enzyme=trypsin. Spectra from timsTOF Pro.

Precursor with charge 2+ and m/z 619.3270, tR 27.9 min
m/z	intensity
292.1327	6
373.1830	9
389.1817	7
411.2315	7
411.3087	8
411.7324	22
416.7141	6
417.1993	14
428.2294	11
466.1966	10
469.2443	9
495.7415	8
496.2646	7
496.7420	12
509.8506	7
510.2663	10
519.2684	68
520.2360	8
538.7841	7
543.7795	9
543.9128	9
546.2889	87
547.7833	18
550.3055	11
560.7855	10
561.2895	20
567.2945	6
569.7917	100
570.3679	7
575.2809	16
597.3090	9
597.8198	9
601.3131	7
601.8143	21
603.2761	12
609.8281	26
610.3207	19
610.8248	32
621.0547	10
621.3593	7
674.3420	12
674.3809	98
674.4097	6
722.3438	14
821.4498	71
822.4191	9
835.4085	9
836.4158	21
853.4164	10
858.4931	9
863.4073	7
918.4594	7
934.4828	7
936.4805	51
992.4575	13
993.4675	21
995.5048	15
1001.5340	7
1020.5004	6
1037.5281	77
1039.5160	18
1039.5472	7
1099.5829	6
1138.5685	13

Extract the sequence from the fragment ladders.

For the precursor at m/z 619.3270 in charge state 2+, the neutral mass is 1236.639 Da.

In the y series, reading runs from the C-terminus and begins at water plus a proton (19.018):
y 546.2889: +527.2711 = an unassigned stretch
y 674.3809: +128.0920 = K
y 821.4498: +147.0689 = F
y 936.4805: +115.0307 = D
y 1037.5281: +101.0476 = T
y 1138.5685: +101.0404 = T
Remaining mass between the last y ion and MH+: 99.08 = V

Stepping through the b ions from the N-terminus, beginning from a proton (1.007):
b 417.1993: +416.1920 = an unassigned stretch
b 934.4828: +517.2835 = an unassigned stretch
From the last b ion to the whole peptide (MH+ - H2O): 285.15 = a gap that may be E + R, or V + W (this step gives no order)

Joining the ladders at b 934.4828 and y 546.2889: 242.12 = a gap that may be E + L/I, or N + Q (this step gives no order)

Putting the steps together: VTTDFK{242.12}{285.15}. This is not a full sequence.

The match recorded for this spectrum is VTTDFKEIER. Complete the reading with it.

242.12 Da is EI, whose residues add up to 242.127.
285.15 Da is ER, whose residues add up to 285.144.
The whole peptide comes to 1236.635 Da, against 1236.639 measured.

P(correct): 99%
What each peak is: 569.7917 y9(2+) | 674.3809 y5 | 546.2889 y4 | 1037.5281 y8 | 821.4498 y6 | 519.2684 y8(2+) | 936.4805 y7 | 610.3207 prec-H2O(2+) | 417.1993 b4 | 1138.5685 y9 | 560.7855 y9-H2O(2+) | 510.2663 y8-H2O(2+) | 411.2315 y6(2+) | 934.4828 b8 | 1020.5004 y8-NH3